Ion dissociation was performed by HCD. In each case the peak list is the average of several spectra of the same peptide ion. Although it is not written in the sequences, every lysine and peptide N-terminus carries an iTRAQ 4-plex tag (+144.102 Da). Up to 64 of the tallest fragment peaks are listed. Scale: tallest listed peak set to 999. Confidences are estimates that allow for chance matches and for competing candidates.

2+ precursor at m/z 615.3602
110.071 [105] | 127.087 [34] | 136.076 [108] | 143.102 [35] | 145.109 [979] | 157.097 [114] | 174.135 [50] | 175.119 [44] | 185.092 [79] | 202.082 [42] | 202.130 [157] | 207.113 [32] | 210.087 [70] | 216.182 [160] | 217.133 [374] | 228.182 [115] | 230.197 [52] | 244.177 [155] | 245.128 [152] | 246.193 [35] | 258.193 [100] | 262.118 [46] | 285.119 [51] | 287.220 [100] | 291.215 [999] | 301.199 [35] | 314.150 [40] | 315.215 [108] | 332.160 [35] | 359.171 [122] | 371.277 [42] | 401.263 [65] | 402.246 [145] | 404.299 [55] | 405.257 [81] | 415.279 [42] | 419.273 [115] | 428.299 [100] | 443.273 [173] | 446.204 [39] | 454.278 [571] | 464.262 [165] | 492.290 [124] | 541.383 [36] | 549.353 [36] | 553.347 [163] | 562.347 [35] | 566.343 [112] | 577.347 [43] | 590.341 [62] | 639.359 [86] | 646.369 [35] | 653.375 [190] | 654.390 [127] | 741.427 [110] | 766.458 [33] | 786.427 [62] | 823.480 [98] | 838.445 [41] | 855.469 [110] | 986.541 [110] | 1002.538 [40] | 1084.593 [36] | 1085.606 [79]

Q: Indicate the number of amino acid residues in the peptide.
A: Its length is 8 residues.

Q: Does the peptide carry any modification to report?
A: No modifications to list.

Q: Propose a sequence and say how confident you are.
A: VYGISFQK
Confidence in the match: 99%

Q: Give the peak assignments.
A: 291.22: y1, 419.27: y2, 566.34: y3, 653.38: y4, 766.46: y5, 823.48: y6, 986.54: y7, 244.18: b1, 464.26: b3, 577.35: b4, 401.26: y2-H2O, 402.25: y2-NH3, 646.37: b5-H2O, 216.18: a1, 549.35: a4, 136.08: imm. Y, 145.11: cleaved tag

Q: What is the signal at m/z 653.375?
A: The peak at m/z 653.375 comes from y4, that is, the last 4 residues (SFQK), charge 1+.

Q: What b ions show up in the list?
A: b1, b3 and b4.